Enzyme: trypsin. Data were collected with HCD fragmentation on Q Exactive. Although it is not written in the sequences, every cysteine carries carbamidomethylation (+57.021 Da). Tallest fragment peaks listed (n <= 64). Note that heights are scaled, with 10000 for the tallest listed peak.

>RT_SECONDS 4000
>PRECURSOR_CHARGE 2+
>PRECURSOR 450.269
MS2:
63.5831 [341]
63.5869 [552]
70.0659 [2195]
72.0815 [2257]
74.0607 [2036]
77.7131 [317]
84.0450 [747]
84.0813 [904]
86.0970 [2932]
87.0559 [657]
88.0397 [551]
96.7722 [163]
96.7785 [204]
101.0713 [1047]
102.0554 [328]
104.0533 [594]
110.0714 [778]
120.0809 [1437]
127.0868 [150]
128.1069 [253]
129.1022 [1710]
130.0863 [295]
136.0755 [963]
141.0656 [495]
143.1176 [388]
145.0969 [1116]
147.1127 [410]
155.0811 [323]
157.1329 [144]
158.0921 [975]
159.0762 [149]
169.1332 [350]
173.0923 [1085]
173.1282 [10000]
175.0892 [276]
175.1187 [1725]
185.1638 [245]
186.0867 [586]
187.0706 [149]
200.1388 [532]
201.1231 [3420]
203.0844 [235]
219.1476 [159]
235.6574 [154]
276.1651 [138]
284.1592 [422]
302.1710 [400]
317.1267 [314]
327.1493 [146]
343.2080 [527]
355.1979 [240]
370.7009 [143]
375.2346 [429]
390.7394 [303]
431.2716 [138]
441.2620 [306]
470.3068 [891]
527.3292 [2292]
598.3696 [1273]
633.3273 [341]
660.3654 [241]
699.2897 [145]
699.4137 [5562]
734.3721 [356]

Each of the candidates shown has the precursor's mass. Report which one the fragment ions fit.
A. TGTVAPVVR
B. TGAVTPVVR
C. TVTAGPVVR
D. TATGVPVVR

C fits best.

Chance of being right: 0.99
Ion assignments: a(2) (173.13), y(7) (699.41), b(2) (201.12), y(5) (527.33), imm V (72.08), imm P (70.07), a(1) (74.06), y(1) (175.12), y(6) (598.37), int TA-CO (145.10), int TA (173.09), y(1)-NH3 (158.09), y(4) (470.31), b(3)-H2O (284.16), b(3) (302.17), int GP (155.08), parent-H2O²⁺ (441.26), y(8)-H2O²⁺ (390.74), b(4)-H2O (355.20), y(4)²⁺ (235.66), int GP-CO (127.09)